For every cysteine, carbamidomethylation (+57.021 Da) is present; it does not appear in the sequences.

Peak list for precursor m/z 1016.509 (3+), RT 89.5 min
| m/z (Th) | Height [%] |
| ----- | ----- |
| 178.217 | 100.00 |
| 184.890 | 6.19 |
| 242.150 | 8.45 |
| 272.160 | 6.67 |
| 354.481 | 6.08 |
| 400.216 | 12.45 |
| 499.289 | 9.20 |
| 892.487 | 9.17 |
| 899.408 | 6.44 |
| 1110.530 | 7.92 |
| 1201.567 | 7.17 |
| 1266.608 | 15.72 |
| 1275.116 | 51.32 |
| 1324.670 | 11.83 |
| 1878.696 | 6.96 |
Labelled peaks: {"y22²⁺": 1275.116, "y22-NH3²⁺": 1266.608, "b4": 400.216, "y23²⁺": 1324.670, "b5": 499.289, "y8": 892.487, "internal-IQ": 242.150, "y10": 1110.530, "b3": 272.160}
Sequences that fit: {"SAIQVPTDLAQK(gg)FADTHSMPLFETSAK": "tentative, 60%", "something unlisted": "tentative, 40%"}
Precursor neutral mass: 3046.505 Da

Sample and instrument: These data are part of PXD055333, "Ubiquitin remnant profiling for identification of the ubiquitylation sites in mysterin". Organism(s): Homo sapiens. The sample: strain: HEK293T; material: cells; extract: K-ε-GG ubiquitin remnant peptide enrichment. The peptides come from proteins digested with trypsin. Run on Orbitrap Fusion Lumos, fragmented with HCD.